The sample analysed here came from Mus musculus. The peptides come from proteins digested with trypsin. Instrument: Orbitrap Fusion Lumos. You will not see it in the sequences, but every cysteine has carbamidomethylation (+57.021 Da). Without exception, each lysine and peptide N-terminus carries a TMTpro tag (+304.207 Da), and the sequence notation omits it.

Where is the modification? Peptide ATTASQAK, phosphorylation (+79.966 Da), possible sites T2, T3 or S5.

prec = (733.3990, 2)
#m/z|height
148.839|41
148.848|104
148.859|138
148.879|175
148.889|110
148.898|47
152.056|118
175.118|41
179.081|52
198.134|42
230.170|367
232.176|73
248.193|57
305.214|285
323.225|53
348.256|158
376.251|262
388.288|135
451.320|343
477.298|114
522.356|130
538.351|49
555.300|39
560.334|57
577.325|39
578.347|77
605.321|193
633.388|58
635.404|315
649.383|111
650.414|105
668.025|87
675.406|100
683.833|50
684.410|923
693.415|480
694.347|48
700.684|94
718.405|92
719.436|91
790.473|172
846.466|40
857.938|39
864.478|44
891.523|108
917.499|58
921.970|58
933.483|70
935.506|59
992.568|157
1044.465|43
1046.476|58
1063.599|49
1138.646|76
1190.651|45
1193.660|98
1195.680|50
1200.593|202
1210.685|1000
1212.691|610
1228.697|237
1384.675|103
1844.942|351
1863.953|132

S5 accounts for b3+ at 578.347 and b4+ at 649.383, which T3 cannot do. Putting the modification on S5 matches b2+ at 477.298, b3+ at 578.347 and b4+ at 649.383; putting it on T2 does not. It is on S5, making the peptide ATTAS[Phospho]QAK.

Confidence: 99%
Peak identities:
305.214  whole tag
348.256  a1+
376.251  b1+
451.320  y1+
477.298  b2+
522.356  y2+
560.334  b3-H2O+
578.347  b3+
633.388  y3-NH3+
649.383  b4+
650.414  y3+
684.410  parent-H3PO4++
718.405  b5-H3PO4+
719.436  y4-H3PO4+
790.473  y5-H3PO4+
846.466  b6-H3PO4+
891.523  y6-H3PO4+
917.499  b7-H3PO4+
992.568  y7-H3PO4+